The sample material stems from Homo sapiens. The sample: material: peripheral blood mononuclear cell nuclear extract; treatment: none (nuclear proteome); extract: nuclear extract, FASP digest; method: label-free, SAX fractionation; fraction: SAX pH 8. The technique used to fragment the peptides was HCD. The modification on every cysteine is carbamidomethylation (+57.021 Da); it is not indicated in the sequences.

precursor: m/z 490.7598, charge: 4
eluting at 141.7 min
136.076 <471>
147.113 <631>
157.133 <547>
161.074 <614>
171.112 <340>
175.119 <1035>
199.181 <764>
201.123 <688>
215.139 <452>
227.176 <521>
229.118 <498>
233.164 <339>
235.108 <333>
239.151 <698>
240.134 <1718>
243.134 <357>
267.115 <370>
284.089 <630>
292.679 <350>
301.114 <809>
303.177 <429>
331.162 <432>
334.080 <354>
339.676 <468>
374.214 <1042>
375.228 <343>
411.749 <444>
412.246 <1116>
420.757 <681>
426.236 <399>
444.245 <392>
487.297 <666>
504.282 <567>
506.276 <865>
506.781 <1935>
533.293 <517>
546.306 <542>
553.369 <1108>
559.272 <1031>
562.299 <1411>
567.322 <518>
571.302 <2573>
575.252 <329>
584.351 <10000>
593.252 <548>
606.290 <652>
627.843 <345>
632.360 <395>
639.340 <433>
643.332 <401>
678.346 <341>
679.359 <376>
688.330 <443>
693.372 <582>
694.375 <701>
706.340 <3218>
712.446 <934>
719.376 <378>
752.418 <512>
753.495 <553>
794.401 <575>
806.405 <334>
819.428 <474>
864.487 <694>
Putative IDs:
- SDKLDFLEGDQKPLAQR - near certain, 99%
Formula: C85H138N24O29 | Mass error: +2.0 ppm | Cleavages seen: 13 of 16 | Protein: Probable rRNA-processing protein EBP2 (EBNA1BP2, Q99848) | Residues: 207-223 | Observed mass: 1959.010 Da
Fragment assignments: y5+ at 584.351 | b6+ at 706.340 | y10++ at 571.302 | y9++ at 506.781 | y10-H2O++ at 562.299 | y7-NH3++ at 412.246 | y3+ at 374.214 | y1+ at 175.119 | b5+ at 559.272 | y6+ at 712.446 | internal GDQ at 301.114 | internal LD-CO at 201.123 | y7++ at 420.757 | y4+ at 487.297 | internal KLDF at 504.282 | y5-NH3+ at 567.322 | internal LD at 229.118 | b7+ at 819.428 | internal LE-CO at 215.139 | b6-H2O+ at 688.330 | b3+ at 331.162 | y2+ at 303.177 | b4-H2O+ at 426.236 | b4+ at 444.245 | internal LE at 243.134 | y5++ at 292.679 | y11++ at 627.843 | a6+ at 678.346